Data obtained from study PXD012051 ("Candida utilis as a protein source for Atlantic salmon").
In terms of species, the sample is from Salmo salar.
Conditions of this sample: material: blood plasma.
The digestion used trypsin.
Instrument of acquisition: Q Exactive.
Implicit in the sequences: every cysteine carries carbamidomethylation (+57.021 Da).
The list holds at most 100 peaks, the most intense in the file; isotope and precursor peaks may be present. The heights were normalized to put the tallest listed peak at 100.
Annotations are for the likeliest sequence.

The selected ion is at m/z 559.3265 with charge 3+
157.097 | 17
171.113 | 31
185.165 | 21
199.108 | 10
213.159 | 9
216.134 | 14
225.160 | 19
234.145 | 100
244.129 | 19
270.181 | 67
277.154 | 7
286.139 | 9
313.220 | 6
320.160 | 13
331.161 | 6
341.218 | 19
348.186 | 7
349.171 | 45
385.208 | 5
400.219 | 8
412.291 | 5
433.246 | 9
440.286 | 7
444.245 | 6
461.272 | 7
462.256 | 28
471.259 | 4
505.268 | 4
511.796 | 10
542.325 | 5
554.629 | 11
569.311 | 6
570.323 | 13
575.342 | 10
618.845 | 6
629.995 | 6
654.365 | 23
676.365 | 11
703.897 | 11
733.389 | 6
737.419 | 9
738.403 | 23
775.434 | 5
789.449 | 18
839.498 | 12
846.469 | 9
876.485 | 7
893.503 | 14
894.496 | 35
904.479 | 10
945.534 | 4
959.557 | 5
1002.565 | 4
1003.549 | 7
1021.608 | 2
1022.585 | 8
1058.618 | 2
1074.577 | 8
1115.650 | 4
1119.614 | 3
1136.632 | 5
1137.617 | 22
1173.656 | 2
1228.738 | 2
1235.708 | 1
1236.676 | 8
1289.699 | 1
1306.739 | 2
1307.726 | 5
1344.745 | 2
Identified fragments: b2 157.097, int(GL) 171.113, int(LV-CO) 185.165, int(LV) 213.159, y2-H2O 216.134, y2 234.145, int(DK) 244.129, b3 270.181, int(YI) 277.154, int(AVD) 286.139, int(GVY) 320.160, y3-H2O 331.161, int(GLVA) 341.218, y3 349.171, int(VAVD) 385.208, int(VDKG) 400.219, a5 412.291, int(GVYI) 433.246, b5 440.286, y4-H2O 444.245, b10-NH3++ 461.272, y4 462.256, int(YILN(deam)) 505.268, y9++ 511.796, y10++ 569.311, y5 575.342, y11++ 618.845, y12++ 654.365, y13++ 703.897, y6 738.403, b9 839.498, y8-H2O 876.485, y8 894.496, y9 1022.585, y10-H2O 1119.614, y10 1137.617, y11 1236.676, y12-H2O 1289.699, y12 1307.726
What it could be:
#1 VGLVAVDKGVYILN(deam)SK (almost certain, 98%)
Mods: deamidation on N14
Elemental formula: C77H130N18O23
Calculated mass: 1674.9556 Da
Precursor error: +1.2 ppm
Bonds covered: 13 of 15
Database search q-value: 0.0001
Order taken from the database: V1-G2, S15-K16